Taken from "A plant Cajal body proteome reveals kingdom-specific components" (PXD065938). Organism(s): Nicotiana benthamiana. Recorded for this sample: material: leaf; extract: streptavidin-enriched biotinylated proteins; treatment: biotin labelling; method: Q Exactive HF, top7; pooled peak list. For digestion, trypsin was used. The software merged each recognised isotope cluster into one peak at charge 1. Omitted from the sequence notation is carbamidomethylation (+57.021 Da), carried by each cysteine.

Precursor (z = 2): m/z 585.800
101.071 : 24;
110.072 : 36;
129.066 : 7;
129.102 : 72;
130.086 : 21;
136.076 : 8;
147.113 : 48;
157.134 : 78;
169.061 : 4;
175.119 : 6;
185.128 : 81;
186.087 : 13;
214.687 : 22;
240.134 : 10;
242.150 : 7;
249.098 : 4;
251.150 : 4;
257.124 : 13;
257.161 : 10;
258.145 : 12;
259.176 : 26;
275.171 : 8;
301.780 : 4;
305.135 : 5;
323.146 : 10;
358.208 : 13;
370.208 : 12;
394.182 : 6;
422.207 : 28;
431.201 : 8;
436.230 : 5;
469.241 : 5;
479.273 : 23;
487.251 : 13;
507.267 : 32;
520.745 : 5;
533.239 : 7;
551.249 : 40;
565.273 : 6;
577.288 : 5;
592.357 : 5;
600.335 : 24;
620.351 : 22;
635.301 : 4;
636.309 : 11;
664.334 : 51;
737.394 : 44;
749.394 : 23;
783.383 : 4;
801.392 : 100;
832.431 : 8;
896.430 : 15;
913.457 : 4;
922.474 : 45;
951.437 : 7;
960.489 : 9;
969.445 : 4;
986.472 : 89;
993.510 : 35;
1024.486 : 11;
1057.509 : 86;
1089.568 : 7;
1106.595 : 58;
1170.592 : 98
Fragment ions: 147.113 = y1 +K | 275.171 = y2 +Q | 422.207 = y3 +M[Oxidation] | 551.249 = y4 +E | 664.334 = y5 +L | 801.392 = y6 +H | 986.472 = y8 +GQ | 1057.509 = y9 +A | 185.128 = b2 +IA | 242.150 = b3 +G | 370.208 = b4 +Q | 507.267 = b5 +H | 620.351 = b6 +L | 749.394 = b7 +E | 896.430 = b8 +M[Oxidation] | 1024.486 = b9 +Q | 129.102 = y1-H2O | 130.086 = y1-NH3 | 257.161 = y2-H2O | 258.145 = y2-NH3 | 358.208 = y3-CH4SO | 487.251 = y4-CH4SO | 533.239 = y4-H2O | 600.335 = y5-CH4SO | 737.394 = y6-CH4SO | 783.383 = y6-H2O | 922.474 = y8-CH4SO | 969.445 = y8-NH3 | 993.510 = y9-CH4SO | 520.745 = y9-NH3²⁺ | 832.431 = b8-CH4SO | 960.489 = b9-CH4SO | 157.134 = a2 | 479.273 = a5 | 592.357 = a6 | 577.288 = prec-NH3²⁺ | 1170.592 = prec | 129.066 = internal AG | 186.087 = internal GQ | 251.150 = internal HL | 257.124 = internal AGQ | 323.146 = internal GQH | 394.182 = internal AGQH | 436.230 = internal GQHL | 101.071 = immonium Q | 110.072 = immonium H
Best hit: IAGQHLEM[Oxidation]QK
Confidence: 99%
Intensity explained: 87% | Backbone bonds with an ion: 9 of 9 | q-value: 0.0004